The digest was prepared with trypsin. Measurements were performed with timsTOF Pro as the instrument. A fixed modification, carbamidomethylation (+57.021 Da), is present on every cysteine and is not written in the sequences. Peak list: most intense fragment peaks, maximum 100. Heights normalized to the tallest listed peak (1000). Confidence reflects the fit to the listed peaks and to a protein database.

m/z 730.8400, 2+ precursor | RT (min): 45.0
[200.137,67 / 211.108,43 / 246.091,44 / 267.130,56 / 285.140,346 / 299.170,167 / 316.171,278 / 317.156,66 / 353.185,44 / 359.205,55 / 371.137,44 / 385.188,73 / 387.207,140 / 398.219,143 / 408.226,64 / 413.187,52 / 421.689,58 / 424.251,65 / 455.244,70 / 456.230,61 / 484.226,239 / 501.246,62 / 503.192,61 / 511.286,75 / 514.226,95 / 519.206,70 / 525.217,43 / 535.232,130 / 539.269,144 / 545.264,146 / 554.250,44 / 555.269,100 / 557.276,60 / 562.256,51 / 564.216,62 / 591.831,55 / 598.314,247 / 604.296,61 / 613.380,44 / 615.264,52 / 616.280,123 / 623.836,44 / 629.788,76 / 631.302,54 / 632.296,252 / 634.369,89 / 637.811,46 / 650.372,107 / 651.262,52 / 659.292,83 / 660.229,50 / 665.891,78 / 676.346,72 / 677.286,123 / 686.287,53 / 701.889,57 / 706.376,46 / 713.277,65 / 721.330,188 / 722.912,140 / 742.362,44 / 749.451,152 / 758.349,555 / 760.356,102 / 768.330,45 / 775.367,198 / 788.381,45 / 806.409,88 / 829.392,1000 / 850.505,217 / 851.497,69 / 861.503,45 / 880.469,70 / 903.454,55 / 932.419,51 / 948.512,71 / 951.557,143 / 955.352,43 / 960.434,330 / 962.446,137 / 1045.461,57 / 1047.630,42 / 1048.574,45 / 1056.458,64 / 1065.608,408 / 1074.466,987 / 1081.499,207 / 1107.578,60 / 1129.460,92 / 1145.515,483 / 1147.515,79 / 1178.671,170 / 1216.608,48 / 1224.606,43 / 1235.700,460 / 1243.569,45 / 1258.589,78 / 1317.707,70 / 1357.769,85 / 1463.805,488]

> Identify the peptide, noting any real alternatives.
1. AMLANMACSLIEH (99%)

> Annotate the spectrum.
511.286 = y4; 598.314 = y5; 758.349 = y6; 829.392 = y7; 960.434 = y8; 1074.466 = y9; 1145.515 = y10; 1258.589 = y11; 629.788 = y11²⁺; 316.171 = b3; 387.207 = b4; 501.246 = b5; 632.296 = b6; 1056.458 = y9-H2O; 484.226 = b5-NH3; 615.264 = b6-NH3; 686.287 = b7-NH3; 1045.461 = b10-H2O; 604.296 = a6; 299.170 = int(LAN)

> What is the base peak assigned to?
That's y7 at m/z 829.392, in other words the last 7 residues (ACSLIEH), charge 1+.

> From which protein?
Large ribosomal subunit protein bL17 (rplQ, A5FN14), residues 19 to 31.

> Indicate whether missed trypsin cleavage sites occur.
None.